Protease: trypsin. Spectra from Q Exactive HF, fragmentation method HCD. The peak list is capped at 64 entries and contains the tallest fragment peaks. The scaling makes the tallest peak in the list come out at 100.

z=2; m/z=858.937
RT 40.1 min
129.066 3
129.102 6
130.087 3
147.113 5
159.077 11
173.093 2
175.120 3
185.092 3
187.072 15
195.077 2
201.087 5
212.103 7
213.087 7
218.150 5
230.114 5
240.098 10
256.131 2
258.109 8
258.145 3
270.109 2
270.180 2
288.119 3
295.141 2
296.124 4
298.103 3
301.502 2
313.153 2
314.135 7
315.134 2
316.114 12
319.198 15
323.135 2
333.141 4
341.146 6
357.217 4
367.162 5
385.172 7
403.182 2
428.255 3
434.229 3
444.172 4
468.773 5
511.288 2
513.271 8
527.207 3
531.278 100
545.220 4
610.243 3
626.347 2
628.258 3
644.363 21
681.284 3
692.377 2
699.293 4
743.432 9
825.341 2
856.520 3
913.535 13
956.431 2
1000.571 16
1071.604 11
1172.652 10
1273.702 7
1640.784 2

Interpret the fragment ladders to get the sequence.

At charge 2+, a precursor m/z of 858.937 gives a neutral mass of 1715.859 Da.

y series read C-terminus first; origin at water plus a proton (19.018):
y1 147.113: +128.095 = K
y2 218.150: +71.037 = A
y3 319.198: +101.048 = T
y4 434.229: +115.031 = D
y5 531.278: +97.049 = P
y6 644.363: +113.085 = L/I
y7 743.432: +99.069 = V
y8 856.520: +113.088 = L/I
y9 913.535: +57.015 = G
y10 1000.571: +87.036 = S
y11 1071.604: +71.033 = A
y12 1172.652: +101.048 = T
y13 1273.702: +101.050 = T
The last y ion falls 443.16 short of MH+, which corresponds to a stretch that the mass alone does not identify

Start at 1.007 (a proton) and follow the b series from the N-terminus:
b ion 187.072: +186.065 = a gap, perhaps W, or A + D, or E + G
b ion 316.114: +129.042 = E
b ion 444.172: +128.058 = Q
b ion 545.220: +101.048 = T

That gives <186.065>EQTTASGLVLPDTAK; these steps do not settle the rest. L stands for leucine or isoleucine, which have the same mass.

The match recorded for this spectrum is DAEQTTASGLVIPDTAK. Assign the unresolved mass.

186.065 Da is DA, whose residues add up to 186.064.
Total: 1715.858 Da calculated, 1715.859 Da from the precursor.

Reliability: 0.99
Annotated peaks: y1-H2O 129.102 | y1-NH3 130.087 | y1 147.113 | a2 159.077 | internal TA 173.093 | internal PD-CO 185.092 | b2 187.072 | internal AE 201.087 | internal QT-H2O 212.103 | internal PD 213.087 | y2 218.150 | internal QT 230.114 | internal EQ-H2O 240.098 | internal EQ 258.109 | internal SGL 258.145 | internal GLV 270.180 | a3 288.119 | internal PDT-H2O 296.124 | b3-H2O 298.103 | internal PDT 314.135 | b3 316.114 | y3 319.198 | internal PDTA 385.172 | y4 434.229 | b4 444.172 | y5-H2O 513.271 | b5-H2O 527.207 | y5 531.278 | b5 545.220 | y6-H2O 626.347 | b6-H2O 628.258 | y6 644.363 | y14-H2O^2 692.377 | b7-H2O 699.293 | y7 743.432 | y8 856.520 | y9 913.535 | b10-H2O 956.431 | y10 1000.571 | y11 1071.604 | y12 1172.652 | y13 1273.702